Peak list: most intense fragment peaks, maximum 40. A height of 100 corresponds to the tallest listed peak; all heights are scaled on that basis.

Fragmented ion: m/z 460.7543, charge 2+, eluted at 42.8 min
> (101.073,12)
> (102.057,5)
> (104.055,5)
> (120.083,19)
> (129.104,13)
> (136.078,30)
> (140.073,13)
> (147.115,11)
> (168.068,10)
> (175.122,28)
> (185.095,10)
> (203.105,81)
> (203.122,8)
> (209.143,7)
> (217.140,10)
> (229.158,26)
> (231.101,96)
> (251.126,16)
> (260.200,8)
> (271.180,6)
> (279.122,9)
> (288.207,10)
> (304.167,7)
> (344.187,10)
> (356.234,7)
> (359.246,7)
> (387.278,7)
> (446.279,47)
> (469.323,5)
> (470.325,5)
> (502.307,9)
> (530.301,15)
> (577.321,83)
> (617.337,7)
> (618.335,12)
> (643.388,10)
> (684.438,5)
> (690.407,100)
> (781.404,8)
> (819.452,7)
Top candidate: TEIMSALR (99%)
Error: +15.6 ppm
Share of listed intensity explained: 62%
Bonds covered: 7 of 7
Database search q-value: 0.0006
Measured neutral mass: 919.494 Da
Ions assigned: immonium E = 102.06; immonium M = 104.06; y1+ = 175.12; a2+ = 203.11; b2+ = 231.10; y2-NH3+ = 271.18; y2+ = 288.21; b3+ = 344.19; y3+ = 359.25; y4+ = 446.28; y5+ = 577.32; y6+ = 690.41; y7+ = 819.45
Another precursor seems to contribute: KQVLQYDDVLR, 3+, precursor 459.60. Ions: b3+ = 356.23; y3+ = 387.28; b4+ = 469.32; y4+ = 502.31; y5+ = 617.34

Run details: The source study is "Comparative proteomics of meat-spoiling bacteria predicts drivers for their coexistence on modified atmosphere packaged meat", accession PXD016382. Sample conditions: material: bacterial cells; medium: meat simulation medium; time: exponential growth phase. Digest: trypsin. Fragment spectra were generated by HCD and measured on Q Exactive HF-X.